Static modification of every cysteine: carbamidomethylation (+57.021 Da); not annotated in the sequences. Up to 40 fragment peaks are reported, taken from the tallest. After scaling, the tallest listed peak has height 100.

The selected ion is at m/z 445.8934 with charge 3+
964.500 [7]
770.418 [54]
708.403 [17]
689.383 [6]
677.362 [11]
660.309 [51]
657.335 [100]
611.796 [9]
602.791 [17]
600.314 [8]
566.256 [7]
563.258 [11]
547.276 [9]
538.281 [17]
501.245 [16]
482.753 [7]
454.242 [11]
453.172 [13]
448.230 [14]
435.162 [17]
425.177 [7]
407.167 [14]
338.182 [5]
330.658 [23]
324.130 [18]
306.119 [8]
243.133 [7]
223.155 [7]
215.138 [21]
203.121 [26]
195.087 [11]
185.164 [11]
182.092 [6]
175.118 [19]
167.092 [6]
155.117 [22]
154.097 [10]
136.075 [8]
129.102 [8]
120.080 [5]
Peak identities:
- 175.118: y_1
- 338.182: y_2
- 501.245: y_3
- 600.314: y_4
- 657.335: y_5
- 770.418: y_6
- 454.242: y_7(2+)
- 964.500: y_8
- 482.753: y_8(2+)
- 547.276: y_9(2+)
- 611.796: y_10(2+)
- 243.133: b_2
- 566.256: b_5
- 602.791: y_10-H2O(2+)
- 215.138: a_2
- 167.092: int. GH-CO
- 195.087: int. GH
- 306.119: int. EGH-H2O
- 324.130: int. EGH
- 453.172: int. EEGH
- 136.075: Y immonium
Putative peptide: IEEGHIGVYYR
Probability correct: 99%
Alternative assignments: none close
PTMs: none
Share of listed intensity explained: 56%
Bond coverage: 10 of 10
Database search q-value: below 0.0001
Protein match: Erlin-2 (ERLIN2, O94905)
Residues: 26-36
Protein's organism: Homo sapiens
Neutral mass: 1334.658 Da
Order taken from the database: none

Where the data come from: Source species: Homo sapiens. Experimental condition: material: retinal pigment epithelium, organelle-enriched fraction; clinical group: no AMD (Minnesota Grading System stage 1). Proteins were cut into peptides with trypsin. The mass spectrometer used for acquisition was Orbitrap Fusion Lumos.